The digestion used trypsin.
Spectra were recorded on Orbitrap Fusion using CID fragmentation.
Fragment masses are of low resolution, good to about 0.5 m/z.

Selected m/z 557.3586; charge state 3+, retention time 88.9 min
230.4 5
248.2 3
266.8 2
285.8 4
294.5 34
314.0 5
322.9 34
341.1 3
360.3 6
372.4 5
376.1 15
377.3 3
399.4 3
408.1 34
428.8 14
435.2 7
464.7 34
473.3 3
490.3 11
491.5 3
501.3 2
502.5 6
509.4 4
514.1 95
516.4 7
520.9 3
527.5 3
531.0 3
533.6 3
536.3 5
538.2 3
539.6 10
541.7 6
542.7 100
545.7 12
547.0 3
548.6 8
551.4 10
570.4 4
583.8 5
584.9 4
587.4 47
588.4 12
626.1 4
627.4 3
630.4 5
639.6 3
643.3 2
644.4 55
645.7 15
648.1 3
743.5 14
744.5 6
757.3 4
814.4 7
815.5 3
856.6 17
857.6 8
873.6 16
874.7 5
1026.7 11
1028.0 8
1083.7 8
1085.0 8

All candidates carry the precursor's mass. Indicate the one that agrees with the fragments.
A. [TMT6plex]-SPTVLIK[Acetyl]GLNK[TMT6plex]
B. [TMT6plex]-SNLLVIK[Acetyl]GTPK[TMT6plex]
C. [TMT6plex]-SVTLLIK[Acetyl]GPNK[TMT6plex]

Candidate C. b and y ions matched: 3 for A, 4 for B and 18 for C.

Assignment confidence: almost certain, 99%
Fragment matches:
ion	m/z
y1 +K[TMT6plex]	376.1
y2 +N	490.3
y3 +P	587.4
y3++	294.5
y4 +G	644.4
y4++	322.9
y5 +K[Acetyl]	814.4
y5++	408.1
y6++ +I	464.7
y7++ +L	520.9
b4	630.4
b5 +L	743.5
b5++	372.4
b6 +I	856.6
b6++	428.8
b7 +K[Acetyl]	1026.7
b7++	514.1
b8 +G	1083.7
b8++	542.7
b10++ +PN	648.1
y2-NH3	473.3
prec-H2O+++	551.4
y1 isotope	377.3
y2 isotope	491.5
y3 isotope	588.4
b5 isotope	744.5
y5 isotope	815.5
b6 isotope	857.6